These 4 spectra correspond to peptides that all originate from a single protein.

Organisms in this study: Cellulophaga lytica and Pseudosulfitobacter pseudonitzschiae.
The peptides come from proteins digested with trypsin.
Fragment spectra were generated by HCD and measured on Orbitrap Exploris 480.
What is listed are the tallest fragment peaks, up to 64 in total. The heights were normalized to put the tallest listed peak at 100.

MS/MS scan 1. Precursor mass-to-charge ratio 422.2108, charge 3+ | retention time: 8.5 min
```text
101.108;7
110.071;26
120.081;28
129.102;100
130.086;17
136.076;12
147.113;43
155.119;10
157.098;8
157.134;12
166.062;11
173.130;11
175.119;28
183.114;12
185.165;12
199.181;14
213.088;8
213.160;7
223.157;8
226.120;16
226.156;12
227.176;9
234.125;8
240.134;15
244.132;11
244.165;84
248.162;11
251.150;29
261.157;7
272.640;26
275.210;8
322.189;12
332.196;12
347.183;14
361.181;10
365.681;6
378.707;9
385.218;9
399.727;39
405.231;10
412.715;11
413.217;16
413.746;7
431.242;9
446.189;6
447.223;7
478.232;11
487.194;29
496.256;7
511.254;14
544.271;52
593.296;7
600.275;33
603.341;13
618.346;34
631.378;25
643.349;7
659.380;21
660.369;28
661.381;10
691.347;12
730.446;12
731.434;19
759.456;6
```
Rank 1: DKSDKFPDANK
How sure: 0.99
Peak annotations: Imm-K (101.108), Imm-F (120.081), y(1)-H2O (129.102), y(1)-NH3 (130.086), y(1) (147.113), b(2)-H2O (226.120), b(2) (244.132), y(2) (261.157), y(5)++ (272.640), y(3) (332.196), b(6)++ (361.181), b(4) (446.189), y(4) (447.223), internal-SDKF (478.232), y(9)++ (511.254), y(5) (544.271), y(6) (691.347)

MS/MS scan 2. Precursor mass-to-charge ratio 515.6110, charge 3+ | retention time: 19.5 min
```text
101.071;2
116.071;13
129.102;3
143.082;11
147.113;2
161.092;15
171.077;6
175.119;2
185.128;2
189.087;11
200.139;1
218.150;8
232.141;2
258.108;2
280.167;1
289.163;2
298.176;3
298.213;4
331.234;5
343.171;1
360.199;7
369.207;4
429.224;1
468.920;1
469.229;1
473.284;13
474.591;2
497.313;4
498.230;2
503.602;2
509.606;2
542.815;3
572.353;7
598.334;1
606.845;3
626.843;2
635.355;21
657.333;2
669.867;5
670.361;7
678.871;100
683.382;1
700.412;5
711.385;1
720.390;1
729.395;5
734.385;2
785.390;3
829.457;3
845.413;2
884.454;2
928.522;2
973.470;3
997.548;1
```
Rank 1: STSGQRVEQVLQGR
How sure: 0.99
Peak annotations: Imm-Q (101.071), a(2) (161.092), b(2)-H2O (171.077), y(1) (175.119), b(2) (189.087), y(2) (232.141), b(3)-H2O (258.108), y(3)-NH3 (343.171), y(3) (360.199), internal-SGQR (429.224), y(4) (473.284), precursor-H2O+++ (509.606), y(9)++ (542.815), y(5) (572.353), y(10)-NH3++ (598.334), y(10)++ (606.845), y(11)-NH3++ (626.843), y(11)++ (635.355), y(12)-H2O++ (669.867), y(12)-NH3++ (670.361), y(12)++ (678.871), y(6)-NH3 (683.382), y(6) (700.412), y(13)-H2O++ (720.390), y(13)++ (729.395), y(7) (829.457), b(8) (845.413), y(8) (928.522), b(9) (973.470)

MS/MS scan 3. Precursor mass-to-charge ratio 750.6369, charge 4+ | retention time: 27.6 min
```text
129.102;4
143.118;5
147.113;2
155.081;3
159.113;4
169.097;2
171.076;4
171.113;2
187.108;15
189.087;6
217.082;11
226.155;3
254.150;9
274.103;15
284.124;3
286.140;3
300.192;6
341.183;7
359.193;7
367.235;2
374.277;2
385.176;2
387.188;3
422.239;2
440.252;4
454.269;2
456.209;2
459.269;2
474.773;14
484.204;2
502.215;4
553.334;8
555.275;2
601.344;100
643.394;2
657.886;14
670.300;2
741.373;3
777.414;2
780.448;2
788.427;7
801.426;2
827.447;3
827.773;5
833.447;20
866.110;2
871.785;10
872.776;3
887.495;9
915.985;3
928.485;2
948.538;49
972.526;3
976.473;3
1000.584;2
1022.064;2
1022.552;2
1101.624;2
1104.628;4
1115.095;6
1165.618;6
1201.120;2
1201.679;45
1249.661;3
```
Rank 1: TDGIDPATGEVIKVDTNGDTIVNNADKVK
How sure: 0.99
Peak annotations: y(1)-H2O (129.102), y(1) (147.113), a(2) (189.087), b(2) (217.082), b(3) (274.103), internal-DPA (284.124), internal-DGI (286.140), a(4) (359.193), y(3) (374.277), b(4) (387.188), internal-PATGE (456.209), b(5)-H2O (484.204), b(5) (502.215), internal-PATGEV (555.275), b(7) (670.300), y(22)+++ (777.414), y(7) (788.427), y(24)+++ (833.447), y(25)+++ (871.785), y(8) (887.495), y(17)++ (915.985), y(27)+++ (928.485), y(18)++ (972.526), y(9) (1000.584), y(19)++ (1022.064), y(10) (1101.624), y(21)++ (1115.095), y(22)++ (1165.618), y(23)++ (1201.120), y(24)++ (1249.661)
Another precursor seems to contribute: SVIPGVPAHAIGLNR/2 at m/z 750.94, with b(2) (187.108), b(3) (300.192), b(5) (454.269), y(4) (459.269), b(6) (553.334), y(6) (643.394), y(7) (780.448), y(9) (948.538), y(11) (1104.628), y(12) (1201.679)

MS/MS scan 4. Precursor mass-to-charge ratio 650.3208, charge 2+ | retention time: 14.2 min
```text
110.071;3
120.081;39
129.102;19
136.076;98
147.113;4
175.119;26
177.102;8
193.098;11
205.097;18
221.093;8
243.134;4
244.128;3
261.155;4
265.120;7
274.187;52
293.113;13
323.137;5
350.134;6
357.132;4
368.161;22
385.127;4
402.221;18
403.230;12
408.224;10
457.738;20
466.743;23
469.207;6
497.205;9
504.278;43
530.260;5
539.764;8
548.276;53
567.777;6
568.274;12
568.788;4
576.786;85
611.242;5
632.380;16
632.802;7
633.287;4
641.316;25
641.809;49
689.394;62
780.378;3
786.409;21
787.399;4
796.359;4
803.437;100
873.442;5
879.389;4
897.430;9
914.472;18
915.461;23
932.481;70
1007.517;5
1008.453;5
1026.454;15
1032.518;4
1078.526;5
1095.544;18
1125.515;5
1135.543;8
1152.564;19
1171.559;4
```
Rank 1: FGYENGKTEVR
How sure: 0.99
Peak annotations: Imm-F (120.081), Imm-Y (136.076), y(1) (175.119), a(2) (177.102), internal-GY-CO (193.098), b(2) (205.097), internal-GY (221.093), internal-YE-CO (265.120), y(2) (274.187), internal-YE (293.113), internal-GYE (350.134), b(3) (368.161), y(7)++ (402.221), y(3) (403.230), y(8)-H2O++ (457.738), y(8)++ (466.743), a(4) (469.207), b(4) (497.205), y(4) (504.278), y(9)-NH3++ (539.764), y(9)++ (548.276), y(10)-H2O++ (567.777), y(10)-NH3++ (568.274), y(10)++ (576.786), b(5) (611.242), precursor-H2O++ (641.316), precursor-NH3++ (641.809), y(6) (689.394), y(7)-NH3 (786.409), b(7) (796.359), y(7) (803.437), y(8)-H2O (914.472), y(8)-NH3 (915.461), y(8) (932.481), b(9) (1026.454), y(9)-NH3 (1078.526), y(9) (1095.544), b(10) (1125.515), y(10)-NH3 (1135.543), y(10) (1152.564)

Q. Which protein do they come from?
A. TonB-dependent receptor plug (Celly_2352, F0RGW7, Cellulophaga lytica).

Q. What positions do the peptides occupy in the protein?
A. STSGQRVEQVLQGR (133-146), FGYENGKTEVR (462-472), DKSDKFPDANK (594-604), TDGIDPATGEVIKVDTNGDTIVNNADKVK (818-846).

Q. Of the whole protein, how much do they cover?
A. Of 1010 residues, they cover 65 (6%).